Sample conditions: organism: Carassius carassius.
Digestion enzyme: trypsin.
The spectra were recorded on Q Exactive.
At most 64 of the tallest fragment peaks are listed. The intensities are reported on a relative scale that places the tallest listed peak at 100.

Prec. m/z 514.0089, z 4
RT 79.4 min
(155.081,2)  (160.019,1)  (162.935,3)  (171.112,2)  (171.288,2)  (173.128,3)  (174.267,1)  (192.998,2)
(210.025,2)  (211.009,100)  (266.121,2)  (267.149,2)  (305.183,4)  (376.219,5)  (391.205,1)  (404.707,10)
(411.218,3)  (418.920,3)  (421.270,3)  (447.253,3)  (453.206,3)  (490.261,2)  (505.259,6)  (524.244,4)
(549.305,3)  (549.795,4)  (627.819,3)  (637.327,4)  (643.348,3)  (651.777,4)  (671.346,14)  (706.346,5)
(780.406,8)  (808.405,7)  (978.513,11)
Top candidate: GRQLSEHLGFEFFEASAK
Probability: 90%
Runners-up: none
Mods: none
Monoisotopic mass: 2052.0065 Da
Backbone bonds with an ion: 7 of 17
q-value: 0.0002
Precursor neutral mass: 2052.006 Da
Order not shown by the fragments: G1-E6, L8-G9, F10-E11, S16-K18
Annotation:
(155.081,2)[?]  (160.019,1)[?]  (162.935,3)[?]  (171.112,2)[?]  (171.288,2)[?]  (173.128,3)[?]  (174.267,1)[?]  (192.998,2)[?]
(210.025,2)[?]  (211.009,100)[?]  (266.121,2)[?]  (267.149,2)[?]  (305.183,4)[y3]  (376.219,5)[y4]  (391.205,1)[?]  (404.707,10)[b7++]
(411.218,3)[?]  (418.920,3)[?]  (421.270,3)[?]  (447.253,3)[?]  (453.206,3)[?]  (490.261,2)[?]  (505.259,6)[y5]  (524.244,4)[?]
(549.305,3)[?]  (549.795,4)[?]  (627.819,3)[b11++]  (637.327,4)[?]  (643.348,3)[a6]  (651.777,4)[?]  (671.346,14)[b6]  (706.346,5)[?]
(780.406,8)[a7]  (808.405,7)[b7]  (978.513,11)[b9]